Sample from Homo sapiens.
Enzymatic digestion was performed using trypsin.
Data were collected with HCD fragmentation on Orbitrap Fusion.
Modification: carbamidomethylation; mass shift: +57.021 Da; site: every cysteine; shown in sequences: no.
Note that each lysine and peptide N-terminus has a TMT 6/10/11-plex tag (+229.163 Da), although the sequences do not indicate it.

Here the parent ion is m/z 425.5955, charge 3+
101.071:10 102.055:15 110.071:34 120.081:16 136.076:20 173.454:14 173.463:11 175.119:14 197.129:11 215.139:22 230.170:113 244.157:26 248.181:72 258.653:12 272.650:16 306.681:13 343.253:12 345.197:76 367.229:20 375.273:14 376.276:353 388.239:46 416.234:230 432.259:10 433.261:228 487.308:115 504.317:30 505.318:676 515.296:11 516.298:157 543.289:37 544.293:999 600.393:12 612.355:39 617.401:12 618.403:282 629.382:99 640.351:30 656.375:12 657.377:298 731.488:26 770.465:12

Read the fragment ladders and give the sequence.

The neutral mass calculated from the precursor m/z 425.5955 and charge 3+ is 1273.765 Da.

Starting from water plus a proton (19.018), the y series reads from the C-terminus:
y1 376.276: +357.258 = K(+229.16)
y2 505.318: +129.042 = E
y3 618.403: +113.085 = L/I
y4 731.488: +113.085 = L/I
The whole peptide (MH+) lies 543.28 above the last y ion, matching perhaps Q + W, after taking off the terminal +229.16 (order unknown)

The b series is read from the N-terminus and starts from a proton (1.007):
b1 345.197: +344.190 = D with the terminal +229.16
b2 416.234: +71.037 = A
b3 544.293: +128.059 = Q
b4 657.377: +113.084 = L/I
b5 770.465: +113.088 = L/I
Gap from the last b ion to MH+ - H2O: 486.30 = perhaps E + K(+229.16) (order unknown)

Matched to DAQILEK, 1273.765 Da calc. The mass differences alone cannot distinguish L from I.

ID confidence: 99%
Marked peaks:
ion	m/z
Q immonium	101.071
E immonium	102.055
whole tag	230.170
y2-H2O(2+)	244.157
b1	345.197
y1	376.276
a2	388.239
b2	416.234
y2-H2O	487.308
y2	505.318
a3	516.298
b3	544.293
y3-H2O	600.393
y3	618.403
a4	629.382
b4-NH3	640.351
b4	657.377
y4	731.488
b5	770.465